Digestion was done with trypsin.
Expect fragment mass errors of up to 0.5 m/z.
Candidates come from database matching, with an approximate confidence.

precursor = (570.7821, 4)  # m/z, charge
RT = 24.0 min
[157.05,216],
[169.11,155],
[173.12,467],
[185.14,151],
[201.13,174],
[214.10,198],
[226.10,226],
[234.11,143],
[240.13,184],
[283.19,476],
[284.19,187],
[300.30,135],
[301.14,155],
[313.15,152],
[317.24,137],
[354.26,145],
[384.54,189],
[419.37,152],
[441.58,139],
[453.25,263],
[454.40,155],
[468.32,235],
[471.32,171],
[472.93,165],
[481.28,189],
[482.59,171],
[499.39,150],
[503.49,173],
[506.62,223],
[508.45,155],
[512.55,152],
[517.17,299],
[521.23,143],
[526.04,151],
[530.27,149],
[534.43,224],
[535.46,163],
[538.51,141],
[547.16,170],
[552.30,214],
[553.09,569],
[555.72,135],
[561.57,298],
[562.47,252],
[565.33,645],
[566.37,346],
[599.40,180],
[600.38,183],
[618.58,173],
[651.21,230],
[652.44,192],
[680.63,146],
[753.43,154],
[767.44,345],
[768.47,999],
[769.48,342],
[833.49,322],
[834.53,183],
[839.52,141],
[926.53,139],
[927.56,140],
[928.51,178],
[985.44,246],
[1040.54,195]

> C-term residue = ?
Lysine [K].

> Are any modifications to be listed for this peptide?
No.

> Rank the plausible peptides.
QNSPAGSKENVKASETSPSFSK
Confidence: 0.99

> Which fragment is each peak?
226.10 b2-17
234.11 y2
283.19 y5^2
313.15 b3-17
468.32 y4
481.28 b5-17
565.33 y5
753.43 y7
927.56 y18^2
1040.54 y10

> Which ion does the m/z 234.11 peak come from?
For m/z 234.11, the assignment is y2: the last 2 residues (SK), charge 1+.

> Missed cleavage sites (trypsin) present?
The missed-cleavage count is 2, with no cut after K8 and K12.

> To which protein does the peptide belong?
Ataxin-2 (Atxn2, O70305), residues 725 to 746.

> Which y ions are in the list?
y2, y4, y5, y7, y10 and y18.